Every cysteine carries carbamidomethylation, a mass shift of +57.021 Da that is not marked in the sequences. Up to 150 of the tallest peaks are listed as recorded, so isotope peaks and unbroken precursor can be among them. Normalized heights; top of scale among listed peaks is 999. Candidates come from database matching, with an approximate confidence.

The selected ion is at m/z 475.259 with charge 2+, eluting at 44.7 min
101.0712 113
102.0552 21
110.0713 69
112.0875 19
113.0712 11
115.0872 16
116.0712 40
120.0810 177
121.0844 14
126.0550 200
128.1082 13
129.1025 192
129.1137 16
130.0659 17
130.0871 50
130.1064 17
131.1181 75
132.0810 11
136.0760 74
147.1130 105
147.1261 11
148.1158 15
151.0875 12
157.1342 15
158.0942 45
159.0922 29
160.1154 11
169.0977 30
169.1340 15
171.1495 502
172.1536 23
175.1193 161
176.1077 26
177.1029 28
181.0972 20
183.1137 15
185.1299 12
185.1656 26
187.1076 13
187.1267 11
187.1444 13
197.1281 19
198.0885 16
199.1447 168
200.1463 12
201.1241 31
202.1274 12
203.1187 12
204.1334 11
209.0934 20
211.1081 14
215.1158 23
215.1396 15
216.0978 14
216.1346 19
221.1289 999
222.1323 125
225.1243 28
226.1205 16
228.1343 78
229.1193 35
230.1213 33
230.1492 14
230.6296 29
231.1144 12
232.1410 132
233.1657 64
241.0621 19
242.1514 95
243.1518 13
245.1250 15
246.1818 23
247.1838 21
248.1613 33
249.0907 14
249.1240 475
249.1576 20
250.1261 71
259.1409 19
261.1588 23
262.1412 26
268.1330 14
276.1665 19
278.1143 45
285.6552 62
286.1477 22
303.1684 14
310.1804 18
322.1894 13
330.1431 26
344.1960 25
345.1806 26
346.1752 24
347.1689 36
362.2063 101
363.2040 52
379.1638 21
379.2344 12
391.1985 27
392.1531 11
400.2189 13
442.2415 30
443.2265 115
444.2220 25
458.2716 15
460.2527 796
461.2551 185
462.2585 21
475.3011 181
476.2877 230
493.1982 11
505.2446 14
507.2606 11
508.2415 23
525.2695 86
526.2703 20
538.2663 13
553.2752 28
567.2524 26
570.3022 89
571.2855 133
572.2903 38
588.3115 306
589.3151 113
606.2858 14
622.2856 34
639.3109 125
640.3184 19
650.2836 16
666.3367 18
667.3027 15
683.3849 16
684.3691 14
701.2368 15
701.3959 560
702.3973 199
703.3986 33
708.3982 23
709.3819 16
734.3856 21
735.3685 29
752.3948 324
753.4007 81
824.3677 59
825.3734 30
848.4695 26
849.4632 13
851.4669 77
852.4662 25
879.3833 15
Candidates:
- TFIQPSTR (0.99)
Modifications: none | Elemental formula: C42H68N12O13 | Bond coverage: 6 of 7 | Neutral mass: 948.503 Da | Residues the ladder does not order: P5-S6
Peak annotations: imm(Q) at 101.0712, imm(R-NH3) at 112.0875, imm(F) at 120.0810, imm(F) isotope at 121.0844, imm(R) at 129.1137, y1-NH3 at 158.0942, y1 at 175.1193, a2 at 221.1289, a2 isotope at 222.1323, internal QP at 226.1205, y4²⁺ at 230.6296, b2-H2O at 231.1144, internal FI-CO at 233.1657, internal IQ at 242.1514, b2 at 249.1240, b2 isotope at 250.1261, y2-NH3 at 259.1409, internal FI at 261.1588, y2 at 276.1665, y5-H2O²⁺ at 285.6552, y5-NH3²⁺ at 286.1477, b3-H2O at 344.1960, y3-NH3 at 346.1752, b3 at 362.2063, y4-H2O at 442.2415, y4-NH3 at 443.2265, y4 at 460.2527, y4 isotope at 461.2551, y4 2nd isotope at 462.2585, y5-NH3 at 571.2855, y5-NH3 isotope at 572.2903, y5 at 588.3115, y5 isotope at 589.3151, y6-H2O at 683.3849, y6-NH3 at 684.3691, y6 at 701.3959, y6 isotope at 702.3973, y6 2nd isotope at 703.3986, y7 at 848.4695

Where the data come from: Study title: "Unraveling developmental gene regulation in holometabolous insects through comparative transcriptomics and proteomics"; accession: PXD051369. Species sampled: Bombyx mori. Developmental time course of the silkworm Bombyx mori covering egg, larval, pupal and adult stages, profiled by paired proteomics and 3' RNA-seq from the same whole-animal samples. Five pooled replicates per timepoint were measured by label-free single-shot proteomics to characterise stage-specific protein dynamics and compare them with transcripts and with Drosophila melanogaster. Recorded for this sample: material: whole animal; time: pupa, day 3 post-pupation; stage: pupa. Protease used: trypsin. MS2 spectra: HCD, acquired on Orbitrap Exploris 480.